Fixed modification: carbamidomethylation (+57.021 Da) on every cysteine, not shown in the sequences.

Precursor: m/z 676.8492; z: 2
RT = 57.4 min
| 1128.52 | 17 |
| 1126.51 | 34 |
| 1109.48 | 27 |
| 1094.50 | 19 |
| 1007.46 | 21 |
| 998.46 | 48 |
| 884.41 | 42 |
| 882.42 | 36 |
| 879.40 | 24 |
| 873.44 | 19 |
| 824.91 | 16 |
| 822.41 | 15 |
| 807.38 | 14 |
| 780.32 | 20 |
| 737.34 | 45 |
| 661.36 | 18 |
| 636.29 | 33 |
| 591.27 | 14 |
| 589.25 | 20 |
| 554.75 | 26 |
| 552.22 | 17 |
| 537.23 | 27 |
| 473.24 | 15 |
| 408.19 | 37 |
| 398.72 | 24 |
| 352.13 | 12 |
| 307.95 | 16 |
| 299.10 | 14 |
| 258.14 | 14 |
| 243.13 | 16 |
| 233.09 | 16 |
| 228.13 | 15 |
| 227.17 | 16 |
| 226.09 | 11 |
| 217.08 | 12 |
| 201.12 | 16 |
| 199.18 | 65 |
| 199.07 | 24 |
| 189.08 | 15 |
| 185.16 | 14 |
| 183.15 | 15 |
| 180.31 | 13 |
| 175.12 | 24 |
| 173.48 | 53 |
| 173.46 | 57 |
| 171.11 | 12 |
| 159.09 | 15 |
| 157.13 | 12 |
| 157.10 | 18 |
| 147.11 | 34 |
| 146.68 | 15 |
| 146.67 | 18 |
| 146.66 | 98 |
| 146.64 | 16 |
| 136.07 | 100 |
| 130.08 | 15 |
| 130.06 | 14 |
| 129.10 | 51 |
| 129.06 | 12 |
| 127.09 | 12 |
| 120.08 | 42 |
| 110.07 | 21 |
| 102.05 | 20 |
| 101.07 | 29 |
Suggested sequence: LLQNFTVETCK [high, 99%]
Formula: C59H97N15O19S; Monoisotopic mass: 1351.6806 Da; Explained intensity: 36%; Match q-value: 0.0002; Neutral mass: 1351.684 Da; Order not fixed by the main ion series: T9-C10
Explained peaks: 101.07 Imm-Q | 102.05 Imm-E | 120.08 Imm-F | 129.10 y1-18 | 130.08 y1-17 | 147.11 y1 | 199.18 a2 | 227.17 b2 | 408.19 y3 | 537.23 y4 | 554.75 y9-18^2 | 636.29 y5 | 737.34 y6 | 884.41 y7 | 998.46 y8 | 1109.48 y9-17 | 1126.51 y9

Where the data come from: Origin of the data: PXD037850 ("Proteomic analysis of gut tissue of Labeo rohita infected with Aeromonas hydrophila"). Sample: Labeo rohita. Proteomic comparison of intestine tissue of Labeo rohita (rohu) infected with Aeromonas hydrophila versus PBS-injected controls, sampled 48 hours after challenge. Label-free discovery proteomics on four pooled samples per group, with targeted SRM validation. Sample conditions: material: intestine tissue; treatment: vehicle (PBS injection); time: 48 hours post infection. Proteins were cut into peptides with trypsin. Acquired on Orbitrap Fusion with HCD.